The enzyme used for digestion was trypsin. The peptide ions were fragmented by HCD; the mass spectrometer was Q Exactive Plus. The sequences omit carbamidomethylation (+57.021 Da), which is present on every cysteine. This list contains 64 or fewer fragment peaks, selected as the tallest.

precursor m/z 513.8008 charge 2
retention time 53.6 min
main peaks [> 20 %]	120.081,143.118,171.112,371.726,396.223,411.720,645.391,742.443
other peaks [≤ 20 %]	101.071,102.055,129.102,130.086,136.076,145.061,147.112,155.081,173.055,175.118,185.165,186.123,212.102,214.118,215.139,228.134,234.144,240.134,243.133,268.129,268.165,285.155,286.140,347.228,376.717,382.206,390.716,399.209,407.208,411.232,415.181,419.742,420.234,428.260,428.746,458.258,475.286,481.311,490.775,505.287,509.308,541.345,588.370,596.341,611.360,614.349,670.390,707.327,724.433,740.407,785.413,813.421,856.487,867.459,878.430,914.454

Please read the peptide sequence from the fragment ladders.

The precursor sits at m/z 513.8008 with charge 2+, so the neutral mass is 1025.587 Da.

With water plus a proton (19.018) as the starting point, the y ladder from the C-terminus reads:
y1 147.112: +128.094 = K
y2 234.144: +87.032 = S
y3 347.228: +113.084 = L/I
y4 475.286: +128.058 = Q
y5 588.370: +113.084 = L/I
y6 645.391: +57.021 = G
y7 742.443: +97.052 = P
y8 856.487: +114.044 = N
Remaining mass between the last y ion and MH+: 170.11 = a gap, perhaps A + V, or G + L/I

Start at 1.007 (a proton) and follow the b series from the N-terminus:
b2 171.112: +170.105 = a gap, perhaps A + V, or G + L/I
b3 285.155: +114.043 = N
b4 382.206: +97.051 = P

Together the steps give [170.105]NPGLQLSK, with each open stretch written as its mass. Leu and Ile weigh the same, so both are written L.

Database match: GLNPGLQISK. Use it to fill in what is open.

GL accounts for the 170.105 gap (calc. 170.106).
Its calculated mass is 1025.587 Da, and the precursor gives 1025.587.

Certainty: 0.99
Identified fragments: [(742.443, "y7"), (143.118, "a2"), (371.726, "y7++"), (171.112, "b2"), (396.223, "PGLQ internal"), (645.391, "y6"), (856.487, "y8"), (285.155, "b3"), (234.144, "y2"), (509.308, "PGLQI internal"), (147.112, "y1"), (129.102, "y1-H2O"), (347.228, "y3"), (588.370, "y5"), (475.286, "y4"), (428.746, "y8++"), (420.234, "y8-NH3++"), (419.742, "y8-H2O++"), (228.134, "LN internal"), (130.086, "y1-NH3"), (505.287, "parent-NH3++"), (596.341, "PGLQIS internal"), (458.258, "y4-NH3"), (724.433, "y7-H2O"), (212.102, "NP internal"), (268.165, "PGL internal"), (268.129, "b3-NH3"), (101.071, "Imm-Q"), (382.206, "b4"), (155.081, "PG internal")]
Probably mixed in: IEDELPGVR/2 at m/z 514.27, with y1 175.118, b2 243.133, y4 428.260, y5 541.345, y6 670.390, y7 785.413, y8 914.454